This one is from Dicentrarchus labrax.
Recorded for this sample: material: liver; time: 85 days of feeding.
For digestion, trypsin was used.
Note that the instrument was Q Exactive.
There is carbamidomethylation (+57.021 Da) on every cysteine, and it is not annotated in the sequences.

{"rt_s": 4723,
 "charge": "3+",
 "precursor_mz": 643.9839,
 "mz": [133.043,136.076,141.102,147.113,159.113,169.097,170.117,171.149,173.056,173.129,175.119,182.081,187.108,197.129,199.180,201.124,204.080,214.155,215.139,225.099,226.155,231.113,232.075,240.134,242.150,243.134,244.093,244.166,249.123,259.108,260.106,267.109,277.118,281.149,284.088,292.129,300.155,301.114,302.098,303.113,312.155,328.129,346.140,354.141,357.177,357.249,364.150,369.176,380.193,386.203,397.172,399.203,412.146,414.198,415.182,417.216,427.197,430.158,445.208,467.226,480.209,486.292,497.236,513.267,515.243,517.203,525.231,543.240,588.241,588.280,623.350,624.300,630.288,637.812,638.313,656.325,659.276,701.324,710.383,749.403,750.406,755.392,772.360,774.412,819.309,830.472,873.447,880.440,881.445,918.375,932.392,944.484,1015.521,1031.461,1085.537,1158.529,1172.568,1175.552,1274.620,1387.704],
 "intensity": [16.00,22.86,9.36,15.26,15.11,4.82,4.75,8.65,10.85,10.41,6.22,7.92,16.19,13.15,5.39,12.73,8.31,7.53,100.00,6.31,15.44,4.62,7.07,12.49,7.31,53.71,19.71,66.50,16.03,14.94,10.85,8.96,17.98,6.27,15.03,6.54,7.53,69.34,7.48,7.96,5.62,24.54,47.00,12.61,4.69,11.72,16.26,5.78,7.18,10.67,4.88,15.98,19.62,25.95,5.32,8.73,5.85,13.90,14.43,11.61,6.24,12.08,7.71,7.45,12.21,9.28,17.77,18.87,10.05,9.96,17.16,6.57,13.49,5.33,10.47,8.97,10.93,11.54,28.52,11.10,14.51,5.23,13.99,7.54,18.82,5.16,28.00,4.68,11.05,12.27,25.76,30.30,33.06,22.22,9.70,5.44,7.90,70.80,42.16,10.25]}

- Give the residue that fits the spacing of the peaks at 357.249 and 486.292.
  Between the peaks lies a gap of 129.043, matching glutamate (E), for which the residue mass is 129.043.

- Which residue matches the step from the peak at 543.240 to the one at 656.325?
  Peak-to-peak difference 113.085; matches leucine or isoleucine (L/I), residue mass 113.084.

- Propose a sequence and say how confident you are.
  IEGDQIVCAAYSHELPK, 99%

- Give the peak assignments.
  a2+ 215.139
y10+ 1175.552
int(GDQ) 301.114
y2+ 244.166
b2+ 243.134
y11+ 1274.620
y9+ 1015.521
y8+ 944.484
y6+ 710.383
y7+ 873.447
int(GDQI) 414.198
imm Y 136.076
int(DQ) 244.093
b5+ 543.240
b5-H2O+ 525.231
y5+ 623.350
imm C(cam) 133.043
y2-H2O+ 226.155
y1+ 147.113
int(EGD-H2O) 284.088
int(EGDQ) 430.158
int(SHE) 354.141
a5+ 515.243
y4+ 486.292
y3+ 357.249
int(SHEL) 467.226
int(GD) 173.056
int(VC) 260.106
prec-NH3+++ 638.313
y12+ 1387.704
y10++ 588.280
int(YSHE) 517.203
b6+ 656.325
int(HE) 267.109
int(CA-CO) 204.080
int(CAA) 303.113
int(QI-CO) 214.155
b3+ 300.155
int(EGD) 302.098
int(QI) 242.150
int(HEL) 380.193
int(CA) 232.075
int(SH) 225.099
y10-NH3+ 1158.529
y11++ 637.812
b4+ 415.182
b7+ 755.392
b4-H2O+ 397.172
int(DQI) 357.177

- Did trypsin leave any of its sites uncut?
  No missed sites.

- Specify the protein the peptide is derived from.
  Large ribosomal subunit protein uL18 (rpl5a, A0A8P4GJP3), residues 69 to 85.

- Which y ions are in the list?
  y1, y2, y3, y4, y5, y6, y7, y8, y9, y10, y11 and y12.